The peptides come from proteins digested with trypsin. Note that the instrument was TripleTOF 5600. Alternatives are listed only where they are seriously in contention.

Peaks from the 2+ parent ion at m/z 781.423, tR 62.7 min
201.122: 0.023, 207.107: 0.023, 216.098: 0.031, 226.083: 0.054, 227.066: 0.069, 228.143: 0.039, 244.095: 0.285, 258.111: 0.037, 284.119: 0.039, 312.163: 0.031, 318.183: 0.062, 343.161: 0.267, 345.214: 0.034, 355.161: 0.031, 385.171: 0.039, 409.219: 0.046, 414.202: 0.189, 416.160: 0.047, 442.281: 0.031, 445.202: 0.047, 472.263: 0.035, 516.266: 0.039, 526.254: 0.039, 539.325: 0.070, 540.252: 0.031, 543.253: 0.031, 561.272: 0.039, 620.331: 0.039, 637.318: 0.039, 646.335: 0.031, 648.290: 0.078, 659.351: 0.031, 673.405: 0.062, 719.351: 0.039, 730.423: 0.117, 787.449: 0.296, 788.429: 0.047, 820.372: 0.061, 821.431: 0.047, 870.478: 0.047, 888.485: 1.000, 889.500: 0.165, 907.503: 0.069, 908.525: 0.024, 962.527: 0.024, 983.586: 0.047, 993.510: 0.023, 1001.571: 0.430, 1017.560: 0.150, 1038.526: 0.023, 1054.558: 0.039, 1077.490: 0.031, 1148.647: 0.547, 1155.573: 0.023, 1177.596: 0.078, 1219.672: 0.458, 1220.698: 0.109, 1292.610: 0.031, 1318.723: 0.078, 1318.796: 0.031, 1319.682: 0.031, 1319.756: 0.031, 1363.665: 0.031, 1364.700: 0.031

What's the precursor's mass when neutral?
With 1.00728 as the proton mass, (m/z − 1.00728) × 2 = 1560.831 Da.

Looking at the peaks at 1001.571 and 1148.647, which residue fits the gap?
With a residue mass of 147.068, phenylalanine (F) matches the gap of 147.076.

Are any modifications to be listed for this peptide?
No, none to report.

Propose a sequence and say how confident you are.
* DQVAFITGGGTGIGLR (99%)

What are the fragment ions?
673.405: y7+, 730.423: y8+ +G, 787.449: y9+ +G, 888.485: y10+ +T, 1001.571: y11+ +I, 1148.647: y12+ +F, 1219.672: y13+ +A, 1318.723: y14+ +V, 244.095: b2+ +DQ, 343.161: b3+ +V, 414.202: b4+ +A, 561.272: b5+ +F, 870.478: y10-H2O+, 226.083: b2-H2O+, 227.066: b2-NH3+, 543.253: b5-H2O+, 216.098: a2+, 318.183: internal VAF

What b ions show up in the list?
b2, b3, b4 and b5.

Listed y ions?
y7, y8, y9, y10, y11, y12, y13 and y14.

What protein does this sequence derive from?
Peroxisomal 2,4-dienoyl-CoA reductase [(3E)-enoyl-CoA-producing] (GSONMT00078402001, A0A060VUW5), residues 34 to 49 (shared; other genes: 1).

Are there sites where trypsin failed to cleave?
No.